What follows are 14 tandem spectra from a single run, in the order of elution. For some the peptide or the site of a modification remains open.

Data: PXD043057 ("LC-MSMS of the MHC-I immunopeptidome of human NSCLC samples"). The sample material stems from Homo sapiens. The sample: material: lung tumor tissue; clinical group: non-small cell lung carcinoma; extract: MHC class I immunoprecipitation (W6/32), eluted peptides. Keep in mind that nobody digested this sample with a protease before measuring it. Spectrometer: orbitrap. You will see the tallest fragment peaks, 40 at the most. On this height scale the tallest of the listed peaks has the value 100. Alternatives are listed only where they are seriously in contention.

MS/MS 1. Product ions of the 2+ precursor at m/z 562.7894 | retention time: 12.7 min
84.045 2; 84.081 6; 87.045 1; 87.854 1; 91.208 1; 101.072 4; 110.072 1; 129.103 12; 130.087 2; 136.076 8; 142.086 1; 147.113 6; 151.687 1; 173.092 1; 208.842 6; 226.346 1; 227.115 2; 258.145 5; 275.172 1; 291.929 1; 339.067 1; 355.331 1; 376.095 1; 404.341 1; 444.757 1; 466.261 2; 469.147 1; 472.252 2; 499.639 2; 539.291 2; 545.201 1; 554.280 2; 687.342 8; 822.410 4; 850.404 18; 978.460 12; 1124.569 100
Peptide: SRVEQSYQK 0.99
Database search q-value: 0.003; Observed mass: 1123.564 Da
What each peak is: 1124.569: p | 850.404: b7 | 978.460: b8 | 129.103: y1-H2O | 687.342: b6 | 136.076: imm. Y | 84.081: imm. K-NH3 | 147.113: y1 | 258.145: y2-NH3 | 101.072: imm. Q | 822.410: a7 | 84.045: imm. E-H2O | 472.252: b4 | 130.087: y1-NH3 | 554.280: p-NH3^2+ | 227.115: b2-NH3 | 275.172: y2

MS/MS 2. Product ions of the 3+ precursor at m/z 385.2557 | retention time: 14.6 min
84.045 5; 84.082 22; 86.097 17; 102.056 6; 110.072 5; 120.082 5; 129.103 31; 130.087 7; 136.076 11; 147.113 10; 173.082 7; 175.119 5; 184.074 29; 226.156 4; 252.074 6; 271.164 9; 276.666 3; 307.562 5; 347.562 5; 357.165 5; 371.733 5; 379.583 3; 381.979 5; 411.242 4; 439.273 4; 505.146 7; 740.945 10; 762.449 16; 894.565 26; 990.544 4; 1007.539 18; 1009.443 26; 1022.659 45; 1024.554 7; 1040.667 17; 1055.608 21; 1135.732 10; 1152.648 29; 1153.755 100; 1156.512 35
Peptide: KKKQRPQKI 0.55; none of these 0.45
Observed mass: 1152.745 Da
What each peak is: 1153.755: p | 1022.659: b8 | 129.103: b2^2+ | 894.565: b7 | 84.082: imm. K-NH3 | 86.097: imm. L/I | 84.045: imm. Q-NH3 | 439.273: b7-NH3^2+ | 379.583: p-NH3^3+

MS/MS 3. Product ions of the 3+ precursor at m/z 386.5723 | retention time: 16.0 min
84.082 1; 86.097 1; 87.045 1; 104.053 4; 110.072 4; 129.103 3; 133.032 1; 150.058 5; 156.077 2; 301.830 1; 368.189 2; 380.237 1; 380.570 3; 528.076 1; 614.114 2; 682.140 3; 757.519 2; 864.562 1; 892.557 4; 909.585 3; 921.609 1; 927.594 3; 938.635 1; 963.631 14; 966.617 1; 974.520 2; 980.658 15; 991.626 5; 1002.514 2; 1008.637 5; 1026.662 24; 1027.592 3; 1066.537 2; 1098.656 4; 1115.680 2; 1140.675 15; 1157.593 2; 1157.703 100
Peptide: RRQLRKAVM 0.90
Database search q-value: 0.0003; Observed mass: 1156.695 Da
What each peak is: 1157.703: p | 980.658: a8 | 1008.637: b8 | 150.058: y1 | 991.626: b8-NH3 | 104.053: imm. M | 892.557: b7-NH3 | 909.585: b7 | 380.570: p-H2O^3+ | 84.082: imm. K-NH3 | 86.097: imm. L/I

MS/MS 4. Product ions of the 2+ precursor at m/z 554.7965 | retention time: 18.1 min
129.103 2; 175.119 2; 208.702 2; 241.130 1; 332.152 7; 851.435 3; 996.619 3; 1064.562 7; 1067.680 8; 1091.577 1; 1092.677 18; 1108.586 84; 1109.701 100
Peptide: TRTATFQQR 0.90
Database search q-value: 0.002; Observed mass: 1107.578 Da
What each peak is: 1108.586: p | 851.435: y7 | 175.119: y1 | 241.130: b2-NH3

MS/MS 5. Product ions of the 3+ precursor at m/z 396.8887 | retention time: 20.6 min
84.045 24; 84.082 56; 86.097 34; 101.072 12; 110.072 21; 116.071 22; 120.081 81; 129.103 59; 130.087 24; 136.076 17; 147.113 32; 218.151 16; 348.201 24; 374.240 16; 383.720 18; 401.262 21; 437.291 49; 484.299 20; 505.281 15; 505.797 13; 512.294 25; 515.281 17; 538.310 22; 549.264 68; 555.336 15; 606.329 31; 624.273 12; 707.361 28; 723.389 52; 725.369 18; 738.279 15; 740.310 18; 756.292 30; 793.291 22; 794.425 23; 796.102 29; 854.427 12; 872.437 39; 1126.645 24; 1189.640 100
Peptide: LRNQATMVQK 0.90
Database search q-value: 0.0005; Observed mass: 1187.644 Da
What each peak is: 129.103: y1-H2O | 84.082: imm. K-NH3 | 86.097: imm. L/I | 147.113: y1 | 606.329: y5 | 512.294: b4 | 84.045: imm. Q-NH3 | 130.087: y1-NH3 | 484.299: a4 | 374.240: y3 | 505.281: y4 | 101.072: imm. Q

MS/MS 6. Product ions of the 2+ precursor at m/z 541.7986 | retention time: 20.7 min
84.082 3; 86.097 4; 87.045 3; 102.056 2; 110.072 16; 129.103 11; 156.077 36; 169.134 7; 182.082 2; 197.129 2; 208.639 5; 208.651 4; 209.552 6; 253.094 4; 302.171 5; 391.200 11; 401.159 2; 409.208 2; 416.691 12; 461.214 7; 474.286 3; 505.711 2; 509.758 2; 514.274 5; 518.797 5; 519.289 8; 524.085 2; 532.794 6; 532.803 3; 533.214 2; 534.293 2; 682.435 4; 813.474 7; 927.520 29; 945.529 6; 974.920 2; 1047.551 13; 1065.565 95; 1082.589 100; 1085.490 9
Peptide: GRLQKVMNH 0.85; none of these 0.15
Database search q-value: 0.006; Observed mass: 1081.583 Da
What each peak is: 1082.589: p | 156.077: y1 | 927.520: b8 | 110.072: imm. H | 813.474: b7 | 532.794: p-H2O^2+ | 682.435: b6 | 86.097: imm. L/I | 253.094: y2-NH3 | 84.082: imm. K-NH3 | 401.159: y3

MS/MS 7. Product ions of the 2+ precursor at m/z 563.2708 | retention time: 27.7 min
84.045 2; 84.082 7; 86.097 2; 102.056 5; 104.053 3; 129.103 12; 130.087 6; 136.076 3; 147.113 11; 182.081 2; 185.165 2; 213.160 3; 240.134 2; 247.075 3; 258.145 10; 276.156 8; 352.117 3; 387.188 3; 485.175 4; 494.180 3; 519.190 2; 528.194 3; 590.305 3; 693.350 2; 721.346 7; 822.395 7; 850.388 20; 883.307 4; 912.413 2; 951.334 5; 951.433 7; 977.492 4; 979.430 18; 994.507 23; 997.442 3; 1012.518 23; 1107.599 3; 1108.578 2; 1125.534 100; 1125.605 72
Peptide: GRFQTMEEK 0.99
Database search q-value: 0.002; Observed mass: 1124.527 Da
What each peak is: 1125.534: p | 850.388: b7 | 979.430: b8 | 129.103: y1-H2O | 147.113: y1 | 258.145: y2-H2O | 276.156: y2 | 721.346: b6 | 822.395: a7 | 84.082: imm. K-NH3 | 951.433: a8 | 130.087: y1-NH3 | 102.056: imm. E | 590.305: b5 | 387.188: y3-H2O | 104.053: imm. M | 912.413: y7 | 693.350: a6 | 84.045: imm. E-H2O

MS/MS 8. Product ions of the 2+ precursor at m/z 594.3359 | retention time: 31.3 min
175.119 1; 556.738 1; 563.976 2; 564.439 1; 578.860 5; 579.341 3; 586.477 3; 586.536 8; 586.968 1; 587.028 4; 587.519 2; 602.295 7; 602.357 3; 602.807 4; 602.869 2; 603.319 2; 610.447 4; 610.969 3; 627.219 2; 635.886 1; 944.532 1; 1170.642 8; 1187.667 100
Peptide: SRWEKVVQR 0.90
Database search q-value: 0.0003; Observed mass: 1186.657 Da
What each peak is: 1187.667: p | 944.532: y7 | 175.119: y1

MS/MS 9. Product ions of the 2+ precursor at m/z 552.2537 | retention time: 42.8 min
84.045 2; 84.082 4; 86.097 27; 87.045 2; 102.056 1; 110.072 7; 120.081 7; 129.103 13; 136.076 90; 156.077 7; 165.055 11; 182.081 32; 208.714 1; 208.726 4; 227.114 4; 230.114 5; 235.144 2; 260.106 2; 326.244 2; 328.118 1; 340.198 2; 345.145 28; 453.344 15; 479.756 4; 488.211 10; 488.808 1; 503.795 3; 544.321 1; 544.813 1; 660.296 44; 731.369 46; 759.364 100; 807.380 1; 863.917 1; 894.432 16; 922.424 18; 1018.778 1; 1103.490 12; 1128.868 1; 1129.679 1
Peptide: RSEDTAVYY 0.98
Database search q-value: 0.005; Observed mass: 1102.493 Da
What each peak is: 759.364: b7 | 136.076: imm. Y | 731.369: a7 | 660.296: b6 | 182.081: y1 | 345.145: y2 | 922.424: b8 | 894.432: a8 | 488.211: b4 | 227.114: b2-NH3 | 84.045: imm. E-H2O | 102.056: imm. E

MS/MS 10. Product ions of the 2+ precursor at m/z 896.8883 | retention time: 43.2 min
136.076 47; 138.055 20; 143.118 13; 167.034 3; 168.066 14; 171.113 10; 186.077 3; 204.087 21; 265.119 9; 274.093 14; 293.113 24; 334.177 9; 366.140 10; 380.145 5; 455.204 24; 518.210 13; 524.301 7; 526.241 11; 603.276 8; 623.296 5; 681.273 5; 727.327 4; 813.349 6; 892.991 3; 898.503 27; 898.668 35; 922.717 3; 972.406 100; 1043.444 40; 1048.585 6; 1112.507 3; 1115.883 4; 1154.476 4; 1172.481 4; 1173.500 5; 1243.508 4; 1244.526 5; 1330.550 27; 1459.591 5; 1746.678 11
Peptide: AVYESAEAPGHYPAEDS 0.99
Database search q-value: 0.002; Observed mass: 1791.762 Da
What each peak is: 972.406: y9 | 136.076: imm. Y | 1043.444: y10 | 1330.550: y13 | 293.113: internal YE | 455.204: internal PGHY | 143.118: a2 | 518.210: y5 | 171.113: b2 | 265.119: internal YE-CO | 334.177: b3 | 603.276: b6-H2O | 380.145: internal YES | 623.296: internal PGHYPA | 1459.591: y14 | 681.273: y6 | 1243.508: y12 | 1154.476: y11-H2O | 1172.481: y11 | 1112.507: b11

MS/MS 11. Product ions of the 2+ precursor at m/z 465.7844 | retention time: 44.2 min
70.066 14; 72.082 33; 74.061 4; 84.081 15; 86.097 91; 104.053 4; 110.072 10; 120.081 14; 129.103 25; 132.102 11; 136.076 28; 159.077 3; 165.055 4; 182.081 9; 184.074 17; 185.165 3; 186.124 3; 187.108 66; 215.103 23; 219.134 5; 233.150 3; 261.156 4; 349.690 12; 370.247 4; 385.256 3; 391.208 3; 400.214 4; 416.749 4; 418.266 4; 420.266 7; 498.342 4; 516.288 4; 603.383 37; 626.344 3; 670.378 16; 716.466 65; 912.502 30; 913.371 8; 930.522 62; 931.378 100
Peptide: DVIGKAKSL 0.99
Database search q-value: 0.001; Observed mass: 929.554 Da
What each peak is: 86.097: imm. L/I | 187.108: a2 | 716.466: y7 | 603.383: y6 | 72.082: imm. V | 215.103: b2 | 84.081: imm. K-NH3 | 132.102: y1 | 219.134: y2 | 370.247: internal IGKA | 418.266: y4 | 186.124: internal GK | 385.256: internal GKAK

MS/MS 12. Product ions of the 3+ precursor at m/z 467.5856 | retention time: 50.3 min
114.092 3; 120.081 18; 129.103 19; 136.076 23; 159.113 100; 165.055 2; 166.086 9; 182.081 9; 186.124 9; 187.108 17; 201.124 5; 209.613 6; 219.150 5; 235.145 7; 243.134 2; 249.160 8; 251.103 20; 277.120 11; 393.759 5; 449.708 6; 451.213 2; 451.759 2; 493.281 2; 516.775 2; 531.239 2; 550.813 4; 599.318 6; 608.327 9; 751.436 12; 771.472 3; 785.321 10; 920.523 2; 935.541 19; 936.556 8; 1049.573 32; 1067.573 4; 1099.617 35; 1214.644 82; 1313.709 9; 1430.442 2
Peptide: SVDYGKKSKLEF 0.99
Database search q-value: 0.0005; Observed mass: 1399.735 Da
What each peak is: 159.113: a2 | 1214.644: y10 | 1099.617: y9 | 136.076: imm. Y | 120.081: imm. F | 187.108: b2 | 751.436: y6 | 277.120: y2-H2O | 166.086: y1 | 1313.709: y11 | 186.124: internal GK | 936.556: y8 | 599.318: y10-NH3^2+ | 243.134: internal LE

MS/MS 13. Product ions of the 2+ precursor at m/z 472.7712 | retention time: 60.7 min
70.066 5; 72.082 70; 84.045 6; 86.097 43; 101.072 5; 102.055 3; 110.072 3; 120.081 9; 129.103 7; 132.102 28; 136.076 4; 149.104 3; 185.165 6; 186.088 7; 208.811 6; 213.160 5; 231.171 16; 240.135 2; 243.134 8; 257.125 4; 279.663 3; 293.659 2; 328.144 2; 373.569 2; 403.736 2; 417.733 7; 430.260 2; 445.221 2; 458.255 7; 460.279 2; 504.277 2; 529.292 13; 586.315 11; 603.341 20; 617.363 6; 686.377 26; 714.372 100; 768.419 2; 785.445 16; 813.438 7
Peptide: GRMIAGQVL 0.99
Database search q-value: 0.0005; Observed mass: 943.528 Da
What each peak is: 714.372: b7 | 72.082: imm. V | 86.097: imm. L/I | 132.102: y1 | 686.377: a7 | 231.171: y2 | 785.445: a8 | 529.292: b5 | 586.315: b6 | 458.255: b4 | 813.438: b8 | 186.088: internal GQ | 84.045: imm. Q-NH3 | 213.160: y2-H2O | 101.072: imm. Q | 257.125: internal AGQ | 293.659: b6^2+ | 430.260: a4 | 328.144: b3-NH3

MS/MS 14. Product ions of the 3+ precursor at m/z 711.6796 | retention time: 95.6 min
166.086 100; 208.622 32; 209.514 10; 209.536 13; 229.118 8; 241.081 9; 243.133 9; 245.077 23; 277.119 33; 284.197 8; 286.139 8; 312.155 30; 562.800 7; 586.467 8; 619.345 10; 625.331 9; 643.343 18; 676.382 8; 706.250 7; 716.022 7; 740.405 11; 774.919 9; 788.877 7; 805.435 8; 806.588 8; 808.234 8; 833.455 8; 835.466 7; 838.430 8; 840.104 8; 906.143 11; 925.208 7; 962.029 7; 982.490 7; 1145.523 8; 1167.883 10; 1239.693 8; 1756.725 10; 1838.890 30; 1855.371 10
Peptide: [Acetyl]-SEKKQPVDLGLLEEDDEF 0.90
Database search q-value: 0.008; Observed mass: 2132.017 Da
What each peak is: 166.086: y1 | 277.119: y2-H2O | 312.155: internal PVD | 1838.890: b16 | 245.077: internal ED | 643.343: b5 | 619.345: b11^2+ | 243.133: internal LE | 241.081: b2-H2O | 625.331: b5-H2O | 284.197: internal LGL | 286.139: internal DLG | 229.118: internal DL | 562.800: b10^2+